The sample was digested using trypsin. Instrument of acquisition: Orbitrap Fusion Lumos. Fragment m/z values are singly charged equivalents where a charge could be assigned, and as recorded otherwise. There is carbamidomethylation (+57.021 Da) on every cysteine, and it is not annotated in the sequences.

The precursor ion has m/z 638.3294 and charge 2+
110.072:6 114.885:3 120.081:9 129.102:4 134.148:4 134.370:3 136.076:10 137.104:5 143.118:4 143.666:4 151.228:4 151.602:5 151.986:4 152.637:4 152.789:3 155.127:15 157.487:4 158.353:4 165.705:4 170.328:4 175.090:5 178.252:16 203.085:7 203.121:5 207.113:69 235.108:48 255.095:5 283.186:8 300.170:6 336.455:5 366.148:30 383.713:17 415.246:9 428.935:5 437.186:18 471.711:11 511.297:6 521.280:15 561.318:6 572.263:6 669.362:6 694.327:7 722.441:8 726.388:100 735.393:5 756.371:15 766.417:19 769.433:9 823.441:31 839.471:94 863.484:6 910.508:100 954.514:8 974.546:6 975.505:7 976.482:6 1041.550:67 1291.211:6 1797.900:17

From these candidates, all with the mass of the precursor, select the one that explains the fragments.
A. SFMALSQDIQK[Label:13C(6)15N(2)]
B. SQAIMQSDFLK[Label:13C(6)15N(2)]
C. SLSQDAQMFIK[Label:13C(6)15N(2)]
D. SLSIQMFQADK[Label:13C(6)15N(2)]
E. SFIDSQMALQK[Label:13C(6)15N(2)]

The answer is A. Matched b and y ion counts: 11 for A, 1 for B, 1 for C, 1 for D and 5 for E.

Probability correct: 0.99
Fragment assignments: imm(F) at 120.081; y1 at 155.127; internal MA-CO at 175.090; internal MA at 203.085; a2 at 207.113; b2 at 235.108; y2 at 283.186; b3 at 366.148; b4 at 437.186; y4 at 511.297; y9++ at 521.280; y6 at 726.388; y7 at 839.471; y8 at 910.508; y9 at 1041.550